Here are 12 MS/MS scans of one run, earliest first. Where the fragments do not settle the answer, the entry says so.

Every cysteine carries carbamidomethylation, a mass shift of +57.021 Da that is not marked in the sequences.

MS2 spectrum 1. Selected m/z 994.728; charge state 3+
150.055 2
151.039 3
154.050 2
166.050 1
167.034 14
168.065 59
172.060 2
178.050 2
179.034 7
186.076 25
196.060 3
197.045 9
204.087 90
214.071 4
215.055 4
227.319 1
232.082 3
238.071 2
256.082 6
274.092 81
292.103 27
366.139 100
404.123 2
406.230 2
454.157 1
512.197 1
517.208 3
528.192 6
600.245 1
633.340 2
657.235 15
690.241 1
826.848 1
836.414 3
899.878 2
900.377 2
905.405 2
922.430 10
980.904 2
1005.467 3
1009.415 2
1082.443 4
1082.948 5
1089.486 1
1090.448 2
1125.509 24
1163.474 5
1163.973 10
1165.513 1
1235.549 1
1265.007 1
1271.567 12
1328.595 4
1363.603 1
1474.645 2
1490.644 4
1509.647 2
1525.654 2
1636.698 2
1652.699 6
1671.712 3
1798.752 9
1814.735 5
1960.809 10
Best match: CEN(HexNAc4Hex5Fuc1NeuAc1)LTTGK
ID confidence: 0.90
Alternatives: -
PTMs: an N-glycan of composition HexNAc4Hex5Fuc1NeuAc1 on N3 | Formula: C115H192N16O72S | Calculated monoisotopic mass: 2981.1575 Da | Matched intensity: 77% | Order not fixed by the main ion series: C1-N3, T5-K8
Marked peaks: 406.23 -> y4, 404.12 -> b3, 517.21 -> b4, 600.25 -> b5-H2O, 168.07 -> HexNAc-2H2O, 186.08 -> HexNAc-H2O, 204.09 -> HexNAc, 274.09 -> NeuAc-H2O, 292.10 -> NeuAc, 366.14 -> HexHexNAc, 512.20 -> HexHexNAcFuc, 528.19 -> Hex2HexNAc, 657.24 -> HexHexNAcNeuAc, 826.85 -> Y4++, 922.43 -> Y0, 1125.51 -> Y1, 1271.57 -> Y1+Fuc, 1328.60 -> Y2, 1474.65 -> Y2+Fuc, 1490.64 -> Y3, 1652.70 -> Y4, 1814.74 -> Y5

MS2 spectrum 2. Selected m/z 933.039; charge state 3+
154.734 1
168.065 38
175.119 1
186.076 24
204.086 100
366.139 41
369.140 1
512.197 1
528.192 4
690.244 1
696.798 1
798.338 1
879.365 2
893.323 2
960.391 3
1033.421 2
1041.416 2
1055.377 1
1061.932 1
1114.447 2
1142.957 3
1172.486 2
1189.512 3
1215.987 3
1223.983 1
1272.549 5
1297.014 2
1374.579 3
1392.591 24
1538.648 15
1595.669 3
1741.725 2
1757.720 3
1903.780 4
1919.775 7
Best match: no peptide assigned

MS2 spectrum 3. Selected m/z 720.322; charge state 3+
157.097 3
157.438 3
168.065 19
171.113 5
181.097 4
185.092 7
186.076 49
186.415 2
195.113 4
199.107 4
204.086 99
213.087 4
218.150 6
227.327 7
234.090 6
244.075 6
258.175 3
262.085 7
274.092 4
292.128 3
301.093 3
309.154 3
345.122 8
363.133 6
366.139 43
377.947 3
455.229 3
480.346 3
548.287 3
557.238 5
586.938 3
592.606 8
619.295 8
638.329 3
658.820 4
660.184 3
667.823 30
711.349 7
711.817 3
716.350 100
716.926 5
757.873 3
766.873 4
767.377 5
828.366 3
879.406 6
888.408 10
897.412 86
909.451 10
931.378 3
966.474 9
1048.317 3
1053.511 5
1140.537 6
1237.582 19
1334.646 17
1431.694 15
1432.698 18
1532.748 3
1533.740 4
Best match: CTTPPPSSGPTYQCLK and O-linked sugar of composition HexNAc1Hex1 (+365.132 Da), position not fixed by the fragments
ID confidence: 0.90
Alternatives: -
Marked peaks: 548.29 -> y4, 711.35 -> y5, 909.45 -> y7, 455.23 -> y7++, 966.47 -> y8, 1053.51 -> y9, 1140.54 -> y10, 1237.58 -> y11, 619.30 -> y11++, 1334.65 -> y12, 667.82 -> y12++, 1431.69 -> y13, 716.35 -> y13++, 1532.75 -> y14, 766.87 -> y14++, 262.09 -> b2, 363.13 -> b3, 557.24 -> b5, 658.82 -> y12-H2O++, 757.87 -> y14-H2O++, 244.08 -> b2-H2O, 345.12 -> b3-H2O, 234.09 -> a2, 168.07 -> HexNAc-2H2O, 186.08 -> HexNAc-H2O, 204.09 -> HexNAc, 366.14 -> HexHexNAc, 897.41 -> Y0++, 157.10 -> internal PS-CO, 171.11 -> internal TP-CO, 181.10 -> internal TP-H2O, 185.09 -> internal PS, 195.11 -> internal PP, 199.11 -> internal TP, 292.13 -> internal YQ, 767.38 -> y14++ iso1, 1432.70 -> y13 iso1, 1533.74 -> y14 iso1

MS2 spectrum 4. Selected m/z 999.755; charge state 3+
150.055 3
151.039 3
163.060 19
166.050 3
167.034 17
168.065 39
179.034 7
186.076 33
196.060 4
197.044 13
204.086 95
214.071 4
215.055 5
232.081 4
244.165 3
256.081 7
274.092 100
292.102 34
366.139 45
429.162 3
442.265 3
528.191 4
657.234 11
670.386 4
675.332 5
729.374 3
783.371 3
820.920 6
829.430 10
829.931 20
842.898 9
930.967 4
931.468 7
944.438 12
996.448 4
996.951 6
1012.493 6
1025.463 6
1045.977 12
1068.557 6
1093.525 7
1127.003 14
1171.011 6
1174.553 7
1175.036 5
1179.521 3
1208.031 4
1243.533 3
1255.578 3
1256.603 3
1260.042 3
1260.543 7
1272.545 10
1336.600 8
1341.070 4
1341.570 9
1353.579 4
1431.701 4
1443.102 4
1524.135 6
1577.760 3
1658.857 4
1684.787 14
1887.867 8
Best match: unidentified

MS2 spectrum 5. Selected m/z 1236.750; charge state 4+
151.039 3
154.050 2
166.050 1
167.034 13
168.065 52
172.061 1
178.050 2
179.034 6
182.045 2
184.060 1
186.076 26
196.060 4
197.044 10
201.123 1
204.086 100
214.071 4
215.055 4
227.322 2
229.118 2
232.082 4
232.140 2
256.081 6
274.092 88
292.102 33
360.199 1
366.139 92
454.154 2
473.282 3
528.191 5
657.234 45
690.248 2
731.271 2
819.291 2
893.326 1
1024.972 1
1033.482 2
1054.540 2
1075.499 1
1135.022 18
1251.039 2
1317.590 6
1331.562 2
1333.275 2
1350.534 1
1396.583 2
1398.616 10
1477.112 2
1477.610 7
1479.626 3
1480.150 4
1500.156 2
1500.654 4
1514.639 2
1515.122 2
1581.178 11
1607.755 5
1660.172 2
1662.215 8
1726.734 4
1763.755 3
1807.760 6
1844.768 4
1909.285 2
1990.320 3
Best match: DIVEYYNDSNGSHVLQGR carrying about 2878 Da of N-glycan of unsettled composition
ID confidence: 0.90
Alternatives: -
Marked peaks: 232.14 -> y2, 360.20 -> y3, 473.28 -> y4, 1054.54 -> y10, 229.12 -> b2, 201.12 -> a2, 168.07 -> HexNAc-2H2O, 186.08 -> HexNAc-H2O, 204.09 -> HexNAc, 274.09 -> NeuAc-H2O, 292.10 -> NeuAc, 366.14 -> HexHexNAc, 528.19 -> Hex2HexNAc, 657.23 -> HexHexNAcNeuAc, 1033.48 -> Y0++, 1135.02 -> Y1++, 1317.59 -> Y3++, 1398.62 -> Y4++, 1479.63 -> Y5++

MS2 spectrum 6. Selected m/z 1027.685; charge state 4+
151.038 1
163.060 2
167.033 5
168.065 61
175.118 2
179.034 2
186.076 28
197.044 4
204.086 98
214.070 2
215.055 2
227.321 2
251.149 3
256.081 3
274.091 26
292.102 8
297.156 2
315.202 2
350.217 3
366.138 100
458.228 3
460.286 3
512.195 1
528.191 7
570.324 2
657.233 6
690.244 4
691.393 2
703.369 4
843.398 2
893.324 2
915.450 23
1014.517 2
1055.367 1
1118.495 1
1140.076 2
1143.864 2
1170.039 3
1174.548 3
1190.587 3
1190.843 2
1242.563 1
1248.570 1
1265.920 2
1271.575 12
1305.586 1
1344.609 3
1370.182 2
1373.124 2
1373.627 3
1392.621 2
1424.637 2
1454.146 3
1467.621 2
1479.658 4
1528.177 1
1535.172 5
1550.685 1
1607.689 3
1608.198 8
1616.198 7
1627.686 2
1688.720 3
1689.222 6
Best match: GLTFQQNASSMCVPDQDTAIR carrying about 1769 Da of N-glycan of unsettled composition
ID confidence: 0.90
Alternatives: -
Marked peaks: 175.12 -> y1, 460.29 -> y4, 703.37 -> y6, 915.45 -> y8, 458.23 -> y8++, 1014.52 -> y9, 1174.55 -> y10, 1305.59 -> y11, 1392.62 -> y12, 1479.66 -> y13, 1550.69 -> y14, 1424.64 -> b13, 843.40 -> b8-NH3, 168.07 -> HexNAc-2H2O, 186.08 -> HexNAc-H2O, 204.09 -> HexNAc, 366.14 -> HexHexNAc, 512.20 -> HexHexNAcFuc, 528.19 -> Hex2HexNAc, 1170.04 -> Y0++, 1271.58 -> Y1++, 1344.61 -> Y1+Fuc++, 1373.12 -> Y2++, 1454.15 -> Y3++, 1535.17 -> Y4++, 1616.20 -> Y5++, 1373.63 -> Y2++ iso1

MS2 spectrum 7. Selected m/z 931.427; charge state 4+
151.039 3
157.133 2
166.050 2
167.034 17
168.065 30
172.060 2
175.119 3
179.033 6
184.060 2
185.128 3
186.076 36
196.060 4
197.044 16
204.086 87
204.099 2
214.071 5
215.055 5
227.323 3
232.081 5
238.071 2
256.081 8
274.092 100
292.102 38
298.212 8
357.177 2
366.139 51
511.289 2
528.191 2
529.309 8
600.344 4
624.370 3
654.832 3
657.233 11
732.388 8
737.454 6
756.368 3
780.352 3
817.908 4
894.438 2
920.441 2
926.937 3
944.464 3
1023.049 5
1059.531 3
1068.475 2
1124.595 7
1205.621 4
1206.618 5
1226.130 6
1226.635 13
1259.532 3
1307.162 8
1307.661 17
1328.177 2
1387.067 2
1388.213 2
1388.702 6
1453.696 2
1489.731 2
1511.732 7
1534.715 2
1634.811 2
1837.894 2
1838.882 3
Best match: no confident match

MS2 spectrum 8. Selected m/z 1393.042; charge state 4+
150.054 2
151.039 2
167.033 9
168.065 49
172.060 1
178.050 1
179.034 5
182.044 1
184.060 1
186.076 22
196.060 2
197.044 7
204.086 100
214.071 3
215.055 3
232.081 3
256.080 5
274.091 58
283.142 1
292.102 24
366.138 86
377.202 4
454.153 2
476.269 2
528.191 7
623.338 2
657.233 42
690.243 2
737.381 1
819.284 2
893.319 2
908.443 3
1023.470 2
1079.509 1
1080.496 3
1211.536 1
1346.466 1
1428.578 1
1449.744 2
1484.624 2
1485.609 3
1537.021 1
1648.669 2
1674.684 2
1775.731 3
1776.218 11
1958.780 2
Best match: unidentified

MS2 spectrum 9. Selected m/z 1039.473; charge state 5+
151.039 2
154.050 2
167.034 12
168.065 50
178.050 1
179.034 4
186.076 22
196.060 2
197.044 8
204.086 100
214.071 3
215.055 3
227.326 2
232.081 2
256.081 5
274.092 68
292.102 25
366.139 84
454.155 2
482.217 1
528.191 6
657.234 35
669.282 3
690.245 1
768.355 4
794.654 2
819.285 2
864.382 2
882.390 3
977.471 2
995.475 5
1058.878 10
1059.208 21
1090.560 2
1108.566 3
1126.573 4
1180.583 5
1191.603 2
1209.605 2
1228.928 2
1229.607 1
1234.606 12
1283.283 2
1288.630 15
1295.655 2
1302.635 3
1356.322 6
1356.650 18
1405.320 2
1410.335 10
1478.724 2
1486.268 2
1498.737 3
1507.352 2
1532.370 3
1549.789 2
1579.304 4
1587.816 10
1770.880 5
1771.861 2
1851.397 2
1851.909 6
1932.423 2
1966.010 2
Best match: ESVTDHVNLITPLEKPLQNFTLCFR, glycosylated (about 2222 Da of glycan, composition uncertain)
ID confidence: 0.90
Alternatives: -
Marked peaks: 482.22 -> y3, 1295.66 -> y10, 669.28 -> b6, 768.36 -> b7, 882.39 -> b8, 995.48 -> b9, 1108.57 -> b10, 1209.61 -> b11, 1180.58 -> y9-H2O, 864.38 -> b8-H2O, 977.47 -> b9-H2O, 1090.56 -> b10-H2O, 1191.60 -> b11-H2O, 1288.63 -> b12-H2O, 168.07 -> HexNAc-2H2O, 186.08 -> HexNAc-H2O, 204.09 -> HexNAc, 274.09 -> NeuAc-H2O, 292.10 -> NeuAc, 366.14 -> HexHexNAc, 528.19 -> Hex2HexNAc, 657.23 -> HexHexNAcNeuAc, 1058.88 -> Y1+++, 1126.57 -> Y2+++, 1234.61 -> Y4+++, 1486.27 -> Y0++, 1587.82 -> Y1++, 1851.40 -> Y4++, 1932.42 -> Y5++, 1059.21 -> Y1+++ iso1, 1851.91 -> Y4++ iso1

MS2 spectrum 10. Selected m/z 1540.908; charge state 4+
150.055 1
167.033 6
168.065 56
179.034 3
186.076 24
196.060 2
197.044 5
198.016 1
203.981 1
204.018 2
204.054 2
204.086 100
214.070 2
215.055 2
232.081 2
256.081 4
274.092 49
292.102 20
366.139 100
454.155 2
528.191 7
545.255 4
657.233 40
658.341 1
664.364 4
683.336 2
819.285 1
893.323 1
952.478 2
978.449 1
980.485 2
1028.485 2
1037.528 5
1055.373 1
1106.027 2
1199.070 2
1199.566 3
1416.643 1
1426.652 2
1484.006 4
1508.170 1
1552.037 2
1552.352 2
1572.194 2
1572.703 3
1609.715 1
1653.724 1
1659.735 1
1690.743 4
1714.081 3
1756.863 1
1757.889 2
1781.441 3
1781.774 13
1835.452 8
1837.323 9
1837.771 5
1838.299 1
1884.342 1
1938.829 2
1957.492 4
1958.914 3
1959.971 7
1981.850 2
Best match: unidentified

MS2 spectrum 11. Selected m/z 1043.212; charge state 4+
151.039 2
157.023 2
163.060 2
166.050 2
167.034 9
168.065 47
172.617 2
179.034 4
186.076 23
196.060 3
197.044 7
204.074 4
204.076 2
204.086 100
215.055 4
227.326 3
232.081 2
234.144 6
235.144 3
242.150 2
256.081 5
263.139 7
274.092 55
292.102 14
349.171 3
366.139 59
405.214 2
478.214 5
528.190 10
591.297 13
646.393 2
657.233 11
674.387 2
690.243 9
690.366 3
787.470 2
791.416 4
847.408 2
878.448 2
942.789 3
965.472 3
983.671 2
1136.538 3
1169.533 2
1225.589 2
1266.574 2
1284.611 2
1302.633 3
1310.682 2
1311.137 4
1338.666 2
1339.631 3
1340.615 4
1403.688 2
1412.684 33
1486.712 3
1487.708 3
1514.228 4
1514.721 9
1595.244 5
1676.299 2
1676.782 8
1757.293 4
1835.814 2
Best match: VYLQGLIDCYLFGN(HexNAc3Hex4NeuAc1)SSTVLEDSK
ID confidence: 0.90
Alternatives: -
PTMs: an N-glycan of composition HexNAc3Hex4NeuAc1 on N14 | Formula: C176H277N31O82S | Calculated monoisotopic mass: 4168.8179 Da | Matched intensity: 81% | Order not fixed by the main ion series: V1-Y2, L3-L6, D8-Y10, G13-N14, S22-K23
Marked peaks: 234.14 -> y2, 349.17 -> y3, 478.21 -> y4, 591.30 -> y5, 690.37 -> y6, 791.42 -> y7, 878.45 -> y8, 965.47 -> y9, 1136.54 -> y11, 263.14 -> b2, 674.39 -> b6, 787.47 -> b7, 1225.59 -> b10, 1338.67 -> b11, 1266.57 -> y12-NH3, 235.14 -> a2, 646.39 -> a6, 1310.68 -> a11, 168.07 -> HexNAc-2H2O, 186.08 -> HexNAc-H2O, 204.09 -> HexNAc, 274.09 -> NeuAc-H2O, 292.10 -> NeuAc, 366.14 -> HexHexNAc, 528.19 -> Hex2HexNAc, 657.23 -> HexHexNAcNeuAc, 1311.14 -> Y0++, 1412.68 -> Y1++, 1514.23 -> Y2++, 1595.24 -> Y3++, 1757.29 -> Y5++, 242.15 -> internal LQ, 405.21 -> internal YLQ, 1514.72 -> Y2++ iso1

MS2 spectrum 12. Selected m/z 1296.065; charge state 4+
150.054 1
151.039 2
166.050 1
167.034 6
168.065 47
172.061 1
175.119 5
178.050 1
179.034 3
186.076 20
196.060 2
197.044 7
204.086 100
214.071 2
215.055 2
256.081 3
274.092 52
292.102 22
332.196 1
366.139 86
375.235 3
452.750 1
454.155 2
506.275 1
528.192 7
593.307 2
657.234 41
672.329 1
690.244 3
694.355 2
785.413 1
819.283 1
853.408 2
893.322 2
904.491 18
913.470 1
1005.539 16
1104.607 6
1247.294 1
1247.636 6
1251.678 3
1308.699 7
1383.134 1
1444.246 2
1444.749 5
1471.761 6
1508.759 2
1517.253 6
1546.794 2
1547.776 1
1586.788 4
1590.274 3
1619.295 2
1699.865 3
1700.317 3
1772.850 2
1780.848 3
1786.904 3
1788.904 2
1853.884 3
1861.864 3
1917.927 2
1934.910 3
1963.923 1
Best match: AN(HexNAc4Hex5Fuc1NeuAc2)LSSQALQMSLDYGFVTPLTSMSIR
ID confidence: 0.90
Alternatives: -
PTMs: an N-glycan of composition HexNAc4Hex5Fuc1NeuAc2 on N2 | Formula: C213H346N38O105S2 | Calculated monoisotopic mass: 5180.2345 Da | Matched intensity: 86% | Order not fixed by the main ion series: A1-A7, P19-L20, S24-I25
Marked peaks: 175.12 -> y1, 375.24 -> y3, 506.28 -> y4, 593.31 -> y5, 694.36 -> y6, 904.49 -> y8, 452.75 -> y8++, 1005.54 -> y9, 1104.61 -> y10, 1251.68 -> y11, 1308.70 -> y12, 1471.76 -> y13, 1586.79 -> y14, 1699.87 -> y15, 1786.90 -> y16, 1917.93 -> y17, 672.33 -> b7, 785.41 -> b8, 913.47 -> b9, 168.07 -> HexNAc-2H2O, 186.08 -> HexNAc-H2O, 204.09 -> HexNAc, 274.09 -> NeuAc-H2O, 292.10 -> NeuAc, 366.14 -> HexHexNAc, 528.19 -> Hex2HexNAc, 657.23 -> HexHexNAcNeuAc, 1517.25 -> Y1++, 1590.27 -> Y1+Fuc++, 1780.85 -> Y4++, 1861.86 -> Y5++

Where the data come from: Experimental condition: material: plasma. The enzyme used for digestion was trypsin. Fragment ions were generated by HCD.